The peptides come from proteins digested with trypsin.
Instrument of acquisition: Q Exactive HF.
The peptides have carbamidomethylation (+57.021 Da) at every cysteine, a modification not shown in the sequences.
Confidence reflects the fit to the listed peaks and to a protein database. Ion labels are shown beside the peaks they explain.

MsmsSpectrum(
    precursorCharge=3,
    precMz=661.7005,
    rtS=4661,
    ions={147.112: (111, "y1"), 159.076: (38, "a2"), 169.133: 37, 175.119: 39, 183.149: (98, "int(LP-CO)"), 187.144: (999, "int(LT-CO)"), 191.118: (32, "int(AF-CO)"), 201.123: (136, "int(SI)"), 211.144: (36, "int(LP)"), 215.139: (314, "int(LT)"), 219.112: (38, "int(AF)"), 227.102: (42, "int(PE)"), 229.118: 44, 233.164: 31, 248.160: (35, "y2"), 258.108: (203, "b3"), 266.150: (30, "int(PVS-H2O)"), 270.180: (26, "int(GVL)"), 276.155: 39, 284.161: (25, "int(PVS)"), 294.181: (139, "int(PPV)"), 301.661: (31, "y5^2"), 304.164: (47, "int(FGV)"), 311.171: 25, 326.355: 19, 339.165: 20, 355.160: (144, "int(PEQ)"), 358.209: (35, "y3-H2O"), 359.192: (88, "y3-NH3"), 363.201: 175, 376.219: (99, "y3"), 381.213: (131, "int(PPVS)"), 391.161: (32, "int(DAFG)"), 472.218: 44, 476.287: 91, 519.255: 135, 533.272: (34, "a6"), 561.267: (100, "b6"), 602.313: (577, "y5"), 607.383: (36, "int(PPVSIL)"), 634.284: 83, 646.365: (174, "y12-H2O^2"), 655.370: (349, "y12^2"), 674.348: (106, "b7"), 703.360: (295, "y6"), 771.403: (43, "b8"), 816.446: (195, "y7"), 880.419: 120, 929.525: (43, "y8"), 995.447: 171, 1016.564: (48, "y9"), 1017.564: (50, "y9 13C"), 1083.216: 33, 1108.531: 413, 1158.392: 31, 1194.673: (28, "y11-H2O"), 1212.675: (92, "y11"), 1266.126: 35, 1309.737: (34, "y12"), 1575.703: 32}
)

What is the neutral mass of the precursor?
1982.080 Da [(m/z − 1.00728) × 3].

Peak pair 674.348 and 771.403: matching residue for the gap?
Subtraction gives 97.055, which matches the residue mass of proline (P) (97.053).

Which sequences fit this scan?
ADAFGVLPPVSILTPEQTK
How sure: 0.99

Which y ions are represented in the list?
y1, y2, y3, y5, y6, y7, y8, y9, y11 and y12.

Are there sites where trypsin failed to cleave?
No.

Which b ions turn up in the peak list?
b3, b6, b7 and b8.

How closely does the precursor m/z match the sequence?
The calculated m/z comes out at 661.6981, for an error of +3.6 ppm.